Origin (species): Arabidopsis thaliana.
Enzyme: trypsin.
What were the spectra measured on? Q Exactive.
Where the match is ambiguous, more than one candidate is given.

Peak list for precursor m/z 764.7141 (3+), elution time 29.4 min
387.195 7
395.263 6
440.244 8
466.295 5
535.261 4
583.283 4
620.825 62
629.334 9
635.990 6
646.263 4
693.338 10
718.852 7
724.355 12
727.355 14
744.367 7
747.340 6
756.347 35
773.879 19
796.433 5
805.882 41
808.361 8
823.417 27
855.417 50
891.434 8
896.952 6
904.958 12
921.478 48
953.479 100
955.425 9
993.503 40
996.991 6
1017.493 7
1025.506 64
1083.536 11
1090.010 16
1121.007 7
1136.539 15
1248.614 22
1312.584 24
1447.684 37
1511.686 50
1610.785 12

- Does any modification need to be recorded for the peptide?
  Yes, oxidation on M18.

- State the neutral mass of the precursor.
  2291.120 Da, where the mass equals 3 times (m/z − 1.00728).

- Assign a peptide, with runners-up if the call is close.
  LEGSPVVVAQNDKFDASM[Oxidation]VNR
Certainty: 99%

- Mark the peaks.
  - int PVVV, 395.263
- y4, 535.261
- y6-CH4SO, 629.334
- y6, 693.338
- y7-CH4SO, 744.367
- y13-H2O^2, 747.340
- y13^2, 756.347
- y14-CH4SO^2, 773.879
- y14^2, 805.882
- y7, 808.361
- y15-CH4SO^2, 823.417
- y15^2, 855.417
- y8-CH4SO, 891.434
- y16^2, 904.958
- y17-CH4SO^2, 921.478
- y17^2, 953.479
- y8, 955.425
- b19-H2O^2, 993.503
- y18^2, 996.991
- y19^2, 1025.506
- y9, 1083.536
- y20^2, 1090.010
- y11, 1312.584
- y13-CH4SO, 1447.684
- y13, 1511.686
- y14, 1610.785

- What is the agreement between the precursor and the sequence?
  Calc. m/z 764.7145, error -0.5 ppm.

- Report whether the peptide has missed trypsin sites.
  1, namely after K13.

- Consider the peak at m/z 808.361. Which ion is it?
  The ion observed at m/z 808.361 is y7. It represents the last 7 residues (DASMVNR), charge 1+.